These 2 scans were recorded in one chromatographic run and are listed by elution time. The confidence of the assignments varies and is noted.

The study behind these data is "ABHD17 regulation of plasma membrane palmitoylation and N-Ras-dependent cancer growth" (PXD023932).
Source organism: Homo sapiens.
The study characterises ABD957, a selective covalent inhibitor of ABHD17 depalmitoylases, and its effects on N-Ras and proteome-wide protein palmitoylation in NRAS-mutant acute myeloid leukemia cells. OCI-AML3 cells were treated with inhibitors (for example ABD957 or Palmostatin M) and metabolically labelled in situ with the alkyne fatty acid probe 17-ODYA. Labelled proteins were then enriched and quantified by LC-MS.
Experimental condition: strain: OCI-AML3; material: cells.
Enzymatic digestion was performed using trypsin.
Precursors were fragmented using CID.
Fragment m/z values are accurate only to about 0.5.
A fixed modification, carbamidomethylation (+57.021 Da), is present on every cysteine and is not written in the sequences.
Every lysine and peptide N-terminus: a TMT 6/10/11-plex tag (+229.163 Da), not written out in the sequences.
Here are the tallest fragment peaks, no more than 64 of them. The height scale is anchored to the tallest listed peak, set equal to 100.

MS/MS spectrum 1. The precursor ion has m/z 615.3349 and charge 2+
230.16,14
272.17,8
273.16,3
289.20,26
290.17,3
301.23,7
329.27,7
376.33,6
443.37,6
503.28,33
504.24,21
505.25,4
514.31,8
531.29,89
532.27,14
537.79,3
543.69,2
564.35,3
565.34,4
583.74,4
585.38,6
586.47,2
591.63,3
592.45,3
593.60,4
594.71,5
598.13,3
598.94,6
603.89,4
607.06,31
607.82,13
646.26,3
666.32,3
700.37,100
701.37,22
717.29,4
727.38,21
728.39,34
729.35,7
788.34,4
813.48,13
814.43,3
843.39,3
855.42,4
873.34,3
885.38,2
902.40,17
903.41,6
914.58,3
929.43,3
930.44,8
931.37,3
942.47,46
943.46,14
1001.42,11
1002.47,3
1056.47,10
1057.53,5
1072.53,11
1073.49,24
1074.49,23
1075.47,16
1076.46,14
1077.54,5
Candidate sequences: no confident match

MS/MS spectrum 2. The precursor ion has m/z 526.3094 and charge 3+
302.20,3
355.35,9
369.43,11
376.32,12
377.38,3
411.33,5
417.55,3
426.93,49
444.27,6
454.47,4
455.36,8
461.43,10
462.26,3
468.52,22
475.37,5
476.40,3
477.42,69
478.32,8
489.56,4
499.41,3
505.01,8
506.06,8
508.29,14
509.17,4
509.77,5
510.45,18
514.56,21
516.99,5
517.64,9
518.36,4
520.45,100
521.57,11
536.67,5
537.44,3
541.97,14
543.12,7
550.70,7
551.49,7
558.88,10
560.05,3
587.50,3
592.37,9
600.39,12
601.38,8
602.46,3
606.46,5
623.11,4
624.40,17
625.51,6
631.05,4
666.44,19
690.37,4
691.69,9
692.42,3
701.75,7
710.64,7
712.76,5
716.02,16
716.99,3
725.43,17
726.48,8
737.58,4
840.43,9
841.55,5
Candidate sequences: unidentified